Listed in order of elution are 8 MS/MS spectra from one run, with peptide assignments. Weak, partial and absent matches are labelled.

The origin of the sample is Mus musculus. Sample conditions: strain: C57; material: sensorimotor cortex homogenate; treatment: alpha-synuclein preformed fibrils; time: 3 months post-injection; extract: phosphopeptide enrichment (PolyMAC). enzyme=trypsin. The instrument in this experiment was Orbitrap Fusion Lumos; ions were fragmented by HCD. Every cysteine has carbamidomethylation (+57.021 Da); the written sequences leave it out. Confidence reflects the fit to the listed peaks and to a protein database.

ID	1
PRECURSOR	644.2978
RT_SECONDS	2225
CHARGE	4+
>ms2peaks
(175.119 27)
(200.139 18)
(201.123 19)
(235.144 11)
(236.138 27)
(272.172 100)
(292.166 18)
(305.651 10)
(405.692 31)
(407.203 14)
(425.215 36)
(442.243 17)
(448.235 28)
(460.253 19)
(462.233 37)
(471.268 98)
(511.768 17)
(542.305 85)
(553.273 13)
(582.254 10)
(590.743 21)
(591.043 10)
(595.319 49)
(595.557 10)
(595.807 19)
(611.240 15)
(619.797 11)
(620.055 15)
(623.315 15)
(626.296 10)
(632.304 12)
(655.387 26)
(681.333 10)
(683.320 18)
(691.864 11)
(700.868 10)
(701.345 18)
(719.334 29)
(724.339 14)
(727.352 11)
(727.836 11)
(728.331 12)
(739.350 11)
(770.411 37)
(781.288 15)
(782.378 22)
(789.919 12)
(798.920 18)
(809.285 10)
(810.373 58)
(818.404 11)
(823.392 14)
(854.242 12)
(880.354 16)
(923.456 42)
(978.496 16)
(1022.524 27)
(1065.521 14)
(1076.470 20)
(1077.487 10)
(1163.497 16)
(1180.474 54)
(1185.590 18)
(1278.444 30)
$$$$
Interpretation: AKTDHGAEIVYKSPVVS[+79.9663]GDTS[+79.9663]PR (85%); alternatively AKTDHGAEIVYKSPVVS[+79.9663]GDT[+79.9663]SPR (10%)
The site of the modification is ambiguous.
Mass error: +2.2 ppm
Explained intensity: 40%
From protein: Microtubule-associated protein tau (Mapt, P10637)
Stretches of unproven order: A1-K2, T3-H5, K12-S13, P14-V15, V16-S21
Fragment annotation, taking the likeliest candidate: 175.119 = y1 | 272.172 = y2 | 200.139 = b2 | 553.273 = b5 | 305.651 = b6^2+ | 681.333 = b7 | 810.373 = b8 | 405.692 = b8^2+ | 923.456 = b9 | 462.233 = b9^2+ | 1022.524 = b10 | 511.768 = b10^2+ | 1185.590 = b11 | 700.868 = b13^2+ | 798.920 = b15^2+ | 442.243 = y4-H3PO4 | 781.288 = y7-H3PO4 | 880.354 = y8-H3PO4 | 1076.470 = y10-H3PO4 | 1163.497 = y11-H3PO4 | 582.254 = y11-H3PO4^2+ | 727.836 = y13-H3PO4^2+ | 691.864 = b13-H2O^2+ | 789.919 = b15-H2O^2+ | 782.378 = a8 | 619.797 = p-H3PO4^4+

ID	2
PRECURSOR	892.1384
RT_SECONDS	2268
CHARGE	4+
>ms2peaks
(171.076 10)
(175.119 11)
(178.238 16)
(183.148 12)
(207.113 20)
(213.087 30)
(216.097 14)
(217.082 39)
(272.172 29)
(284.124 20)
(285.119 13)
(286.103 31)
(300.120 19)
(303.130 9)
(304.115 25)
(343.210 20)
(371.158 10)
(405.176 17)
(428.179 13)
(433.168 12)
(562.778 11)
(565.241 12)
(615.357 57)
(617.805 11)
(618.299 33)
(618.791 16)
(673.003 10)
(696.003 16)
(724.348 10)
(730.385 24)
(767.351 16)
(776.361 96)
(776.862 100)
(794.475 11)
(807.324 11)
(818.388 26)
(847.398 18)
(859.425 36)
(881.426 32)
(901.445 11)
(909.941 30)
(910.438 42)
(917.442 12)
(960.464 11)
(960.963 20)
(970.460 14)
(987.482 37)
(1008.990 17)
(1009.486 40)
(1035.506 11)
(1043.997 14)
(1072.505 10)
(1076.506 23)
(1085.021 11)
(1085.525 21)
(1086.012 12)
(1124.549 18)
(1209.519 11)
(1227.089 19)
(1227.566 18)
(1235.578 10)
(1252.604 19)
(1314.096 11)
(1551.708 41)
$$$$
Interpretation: TDSFSNTASS[+79.9663]PDATSPTGPLPSDQHQEDSGKAPR (40%); alternatively TDSFSNTASSPDATS[+79.9663]PTGPLPSDQHQEDSGKAPR (20%); alternatively TDSFSNTAS[+79.9663]SPDATSPTGPLPSDQHQEDSGKAPR (10%); alternatively TDSFSNT[+79.9663]ASSPDATSPTGPLPSDQHQEDSGKAPR (5%); alternatively other (25%)
The site of the modification is ambiguous.
Fragment annotation, taking the likeliest candidate: 175.119 = y1 | 272.172 = y2 | 343.210 = y3 | 615.357 = y6 | 730.385 = y7 | 859.425 = y8 | 987.482 = y9 | 1124.549 = y10 | 562.778 = y10^2+ | 1252.604 = y11 | 1551.708 = y14 | 776.361 = y14^2+ | 881.426 = y16^2+ | 909.941 = y17^2+ | 960.464 = y18^2+ | 1008.990 = y19^2+ | 673.003 = y19^3+ | 217.082 = b2 | 304.115 = b3 | 970.460 = y9-NH3 | 1235.578 = y11-NH3 | 617.805 = y11-H2O^2+ | 618.299 = y11-NH3^2+ | 767.351 = y14-H2O^2+ | 1043.997 = y20-NH3^2+ | 286.103 = b3-H2O | 433.168 = b4-H2O | 807.324 = b8-NH3 | 213.087 = internal-PD | 216.097 = internal-NT | 284.124 = internal-PDA | 285.119 = internal-SNT-H2O | 300.120 = internal-PSD | 303.130 = internal-SNT | 428.179 = internal-PSDQ | 565.241 = internal-PSDQH | 776.862 = y14^2+ isotope | 910.438 = y17^2+ isotope | 960.963 = y18^2+ isotope | 1009.486 = y19^2+ isotope

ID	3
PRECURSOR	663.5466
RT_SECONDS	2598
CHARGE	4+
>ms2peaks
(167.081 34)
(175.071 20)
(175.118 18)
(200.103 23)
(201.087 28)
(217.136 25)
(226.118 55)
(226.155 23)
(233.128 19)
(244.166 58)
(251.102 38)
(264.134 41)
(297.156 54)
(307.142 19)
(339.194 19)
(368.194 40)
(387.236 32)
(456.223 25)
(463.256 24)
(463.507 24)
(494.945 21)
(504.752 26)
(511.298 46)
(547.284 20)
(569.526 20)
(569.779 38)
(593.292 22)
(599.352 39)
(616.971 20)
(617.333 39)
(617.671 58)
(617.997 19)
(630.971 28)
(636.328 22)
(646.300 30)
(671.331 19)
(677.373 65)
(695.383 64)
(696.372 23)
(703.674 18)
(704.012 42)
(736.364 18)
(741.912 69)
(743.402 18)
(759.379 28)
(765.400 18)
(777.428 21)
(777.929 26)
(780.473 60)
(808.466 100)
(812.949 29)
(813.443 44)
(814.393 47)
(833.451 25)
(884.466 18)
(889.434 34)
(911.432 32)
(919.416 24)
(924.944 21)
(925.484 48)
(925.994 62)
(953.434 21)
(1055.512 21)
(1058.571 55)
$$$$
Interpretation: DY[+79.9663]SPPYAPSHQQYSSSHNAPLPK (20%); alternatively DYSPPY[+79.9663]APSHQQYSSSHNAPLPK (20%); alternatively DYS[+79.9663]PPYAPSHQQYSSSHNAPLPK (10%); alternatively DYSPPYAPSHQQY[+79.9663]SSSHNAPLPK (5%); alternatively other (45%)
The site of the modification is ambiguous.
Fragment annotation, taking the likeliest candidate: 244.166 = y2 | 889.434 = y16^2+ | 593.292 = y16^3+ | 616.971 = y17^3+ | 671.331 = y18^3+ | 703.674 = y19^3+ | 226.155 = y2-H2O | 704.012 = y19^3+ isotope

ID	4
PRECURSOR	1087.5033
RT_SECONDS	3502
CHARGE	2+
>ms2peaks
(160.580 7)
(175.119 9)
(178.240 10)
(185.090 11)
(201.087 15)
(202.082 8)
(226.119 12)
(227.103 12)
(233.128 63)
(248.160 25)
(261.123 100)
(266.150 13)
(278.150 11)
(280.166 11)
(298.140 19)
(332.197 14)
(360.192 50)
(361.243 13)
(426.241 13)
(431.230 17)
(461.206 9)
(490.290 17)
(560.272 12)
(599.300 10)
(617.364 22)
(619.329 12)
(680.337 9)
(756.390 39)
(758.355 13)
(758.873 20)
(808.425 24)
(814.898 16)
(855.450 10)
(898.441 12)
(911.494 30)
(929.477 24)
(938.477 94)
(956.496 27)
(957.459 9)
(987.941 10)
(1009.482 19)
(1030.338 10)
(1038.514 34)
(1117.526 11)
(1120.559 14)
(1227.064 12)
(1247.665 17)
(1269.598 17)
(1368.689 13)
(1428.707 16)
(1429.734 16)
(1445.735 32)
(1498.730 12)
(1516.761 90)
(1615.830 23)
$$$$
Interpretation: AEPYVAS[+79.9663]EYKTVHEELTK (99%)
Mass error: -2.8 ppm
Explained intensity: 56%
From protein: Dedicator of cytokinesis protein 9 (Dock9, Q8BIK4)
Stretches of unproven order: A1-E2, A6-E8, Y9-K10, T17-K18
Fragment annotation: 248.160 = y2 | 361.243 = y3 | 490.290 = y4 | 619.329 = y5 | 756.390 = y6 | 855.450 = y7 | 956.496 = y8 | 1247.665 = y10 | 201.087 = b2 | 298.140 = b3 | 461.206 = b4 | 560.272 = b5 | 680.337 = y11-NH3^2+ | 1445.735 = y12-H3PO4 | 1516.761 = y13-H3PO4 | 1615.830 = y14-H3PO4 | 808.425 = y14-H3PO4^2+ | 1038.514 = p-H3PO4^2+ | 227.103 = internal-EP | 233.128 = internal-PY-CO | 261.123 = internal-PY | 360.192 = internal-PYV | 431.230 = internal-PYVA

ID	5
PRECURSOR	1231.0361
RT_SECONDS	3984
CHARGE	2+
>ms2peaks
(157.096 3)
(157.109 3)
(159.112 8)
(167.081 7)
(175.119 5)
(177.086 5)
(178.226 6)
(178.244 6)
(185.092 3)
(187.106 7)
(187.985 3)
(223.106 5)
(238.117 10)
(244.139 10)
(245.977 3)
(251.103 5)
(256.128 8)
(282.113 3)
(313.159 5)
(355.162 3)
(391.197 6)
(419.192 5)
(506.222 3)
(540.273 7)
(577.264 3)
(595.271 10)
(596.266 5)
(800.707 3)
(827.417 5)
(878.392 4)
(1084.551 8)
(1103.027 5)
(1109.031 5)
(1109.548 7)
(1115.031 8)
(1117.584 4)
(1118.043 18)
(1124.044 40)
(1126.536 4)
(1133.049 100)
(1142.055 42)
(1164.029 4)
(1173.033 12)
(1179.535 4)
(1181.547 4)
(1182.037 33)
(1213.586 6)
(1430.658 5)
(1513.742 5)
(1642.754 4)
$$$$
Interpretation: RSS[+79.9663]AGS[+79.9663]LESNVEGSIISSPHMR (65%); alternatively RS[+79.9663]SAGS[+79.9663]LESNVEGSIISSPHMR (15%); alternatively RS[+79.9663]S[+79.9663]AGSLESNVEGSIISSPHMR (5%); alternatively other (15%)
The site of the modification is ambiguous.
From protein: IQ motif and Sec7 domain 1 (Iqsec1, E9PUA3)
Fragment annotation, taking the likeliest candidate: 175.119 = y1 | 540.273 = y4 | 827.417 = y7 | 1084.551 = y10 | 1213.586 = y11 | 1513.742 = y14 | 1642.754 = y15 | 244.139 = b2 | 157.109 = y1-H2O | 313.159 = b3-H3PO4 | 1182.037 = p-H3PO4^2+

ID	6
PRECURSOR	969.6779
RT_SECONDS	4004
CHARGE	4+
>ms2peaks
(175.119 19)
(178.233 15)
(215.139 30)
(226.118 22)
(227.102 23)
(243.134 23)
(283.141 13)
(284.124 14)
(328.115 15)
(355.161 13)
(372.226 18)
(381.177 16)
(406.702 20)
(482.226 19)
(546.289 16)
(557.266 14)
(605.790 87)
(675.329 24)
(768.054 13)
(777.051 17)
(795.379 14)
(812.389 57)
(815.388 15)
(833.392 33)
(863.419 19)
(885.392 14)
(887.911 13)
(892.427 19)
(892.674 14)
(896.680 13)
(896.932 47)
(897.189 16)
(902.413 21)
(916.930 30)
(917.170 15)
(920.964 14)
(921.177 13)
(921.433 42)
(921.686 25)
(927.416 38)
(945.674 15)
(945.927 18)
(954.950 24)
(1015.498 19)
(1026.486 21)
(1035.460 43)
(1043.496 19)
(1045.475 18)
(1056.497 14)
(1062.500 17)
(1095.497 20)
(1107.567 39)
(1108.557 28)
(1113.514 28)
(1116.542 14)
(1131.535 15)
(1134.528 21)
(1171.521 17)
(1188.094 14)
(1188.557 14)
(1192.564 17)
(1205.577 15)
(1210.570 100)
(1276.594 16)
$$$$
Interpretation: APSPEPPTEEVAAETNSTPDDLEAQDALS[+79.9663]PETTEEK (55%); alternatively other (45%)
Fragment annotation: 833.392 = y7 | 482.226 = b5 | 1035.460 = b10 | 1134.528 = b11 | 1205.577 = b12 | 1276.594 = b13 | 815.388 = y7-H2O | 902.413 = y8-H3PO4 | 1015.498 = y9-H3PO4 | 1116.542 = b11-H2O

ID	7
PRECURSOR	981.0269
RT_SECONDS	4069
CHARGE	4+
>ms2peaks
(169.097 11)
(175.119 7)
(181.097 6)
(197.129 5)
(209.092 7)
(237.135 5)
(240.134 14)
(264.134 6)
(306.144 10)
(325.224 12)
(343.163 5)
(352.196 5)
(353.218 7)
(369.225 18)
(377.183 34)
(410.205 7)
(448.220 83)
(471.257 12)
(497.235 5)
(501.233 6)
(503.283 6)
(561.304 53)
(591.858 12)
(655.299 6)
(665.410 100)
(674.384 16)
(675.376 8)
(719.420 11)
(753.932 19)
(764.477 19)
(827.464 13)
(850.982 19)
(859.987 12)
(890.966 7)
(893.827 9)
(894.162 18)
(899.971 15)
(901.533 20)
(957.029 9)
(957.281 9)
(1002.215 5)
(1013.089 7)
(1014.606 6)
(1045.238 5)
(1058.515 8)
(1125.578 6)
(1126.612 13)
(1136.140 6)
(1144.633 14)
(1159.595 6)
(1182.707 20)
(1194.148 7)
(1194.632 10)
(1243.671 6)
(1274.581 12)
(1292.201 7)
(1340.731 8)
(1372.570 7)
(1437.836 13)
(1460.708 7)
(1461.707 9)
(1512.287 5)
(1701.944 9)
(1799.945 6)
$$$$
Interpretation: [-17.0265]-QPPAALIKPASSPPSQSASPVKPPS[+79.9663]PGTPALHVPAKPPR (98%)
Mass error: +1.8 ppm
Explained intensity: 71%
From protein: Caskin-1 (Caskin1, Q6P9K8)
Stretches of unproven order: Q1-P2, K8-S12, P13-S19, P20-S25, P26-T28, P29-L31, P34-K36
Fragment annotation: 175.119 = y1 | 369.225 = y3 | 665.410 = y6 | 764.477 = y7 | 901.533 = y8 | 1182.707 = y11 | 591.858 = y11^2+ | 1437.836 = y14 | 719.420 = y14^2+ | 209.092 = b2 | 306.144 = b3 | 377.183 = b4 | 448.220 = b5 | 561.304 = b6 | 674.384 = b7 | 1144.633 = b12 | 899.971 = b19^2+ | 352.196 = y3-NH3 | 753.932 = y15-H3PO4^2+ | 850.982 = y17-H3PO4^2+ | 1013.089 = y20-H3PO4^2+ | 1799.945 = y36-NH3^2+ | 1126.612 = b12-H2O | 890.966 = b19-H2O^2+ | 181.097 = a2 | 169.097 = internal-PA | 197.129 = internal-PV | 237.135 = internal-HV | 240.134 = internal-PAA | 325.224 = internal-PVK | 343.163 = internal-PASS | 353.218 = internal-PAAL | 410.205 = internal-PPSQ | 497.235 = internal-PPSQS
Apparently also in the isolation window: DATNVGDEGGFAPNILENK, charge 2, m/z 980.97; its peaks: 501.233 = b5 | 503.283 = y4 | 827.464 = y7 | 1460.708 = y14

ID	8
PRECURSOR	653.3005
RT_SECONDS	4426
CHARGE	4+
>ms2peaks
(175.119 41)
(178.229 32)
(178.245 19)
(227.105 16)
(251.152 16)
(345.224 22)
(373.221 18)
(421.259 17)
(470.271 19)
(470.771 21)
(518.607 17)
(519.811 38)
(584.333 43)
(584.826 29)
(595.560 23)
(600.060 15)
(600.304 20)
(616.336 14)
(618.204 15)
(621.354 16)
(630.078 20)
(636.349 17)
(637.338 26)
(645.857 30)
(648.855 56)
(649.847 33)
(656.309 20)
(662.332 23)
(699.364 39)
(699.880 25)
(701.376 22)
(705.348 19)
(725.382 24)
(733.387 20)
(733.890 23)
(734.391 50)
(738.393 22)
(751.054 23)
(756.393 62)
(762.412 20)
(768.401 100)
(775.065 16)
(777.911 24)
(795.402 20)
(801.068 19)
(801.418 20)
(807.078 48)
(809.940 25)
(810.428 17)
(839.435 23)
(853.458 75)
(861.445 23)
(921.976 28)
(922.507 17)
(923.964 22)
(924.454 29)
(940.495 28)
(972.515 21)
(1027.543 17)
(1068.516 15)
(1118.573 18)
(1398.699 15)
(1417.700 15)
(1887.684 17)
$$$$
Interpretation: GLLHGWS[+79.9663]QSS[+79.9663]TEEVPRDVVPTR (40%); alternatively GLLHGWSQS[+79.9663]S[+79.9663]TEEVPRDVVPTR (25%); alternatively GLLHGWS[+79.9663]QSST[+79.9663]EEVPRDVVPTR (15%); alternatively GLLHGWSQS[+79.9663]ST[+79.9663]EEVPRDVVPTR (10%)
The site of the modification is ambiguous.
From protein: Sorbin and SH3 domain-containing protein 2 (Sorbs2, Q3UTJ2)
Fragment annotation, taking the likeliest candidate: 175.119 = y1 | 373.221 = y3 | 470.271 = y8^2+ | 519.811 = y9^2+ | 584.333 = y10^2+ | 648.855 = y11^2+ | 421.259 = b4 | 922.507 = y8-NH3 | 733.890 = y13-H3PO4^2+ | 733.387 = b7-H3PO4 | 861.445 = b8-H3PO4 | 470.771 = y8^2+ isotope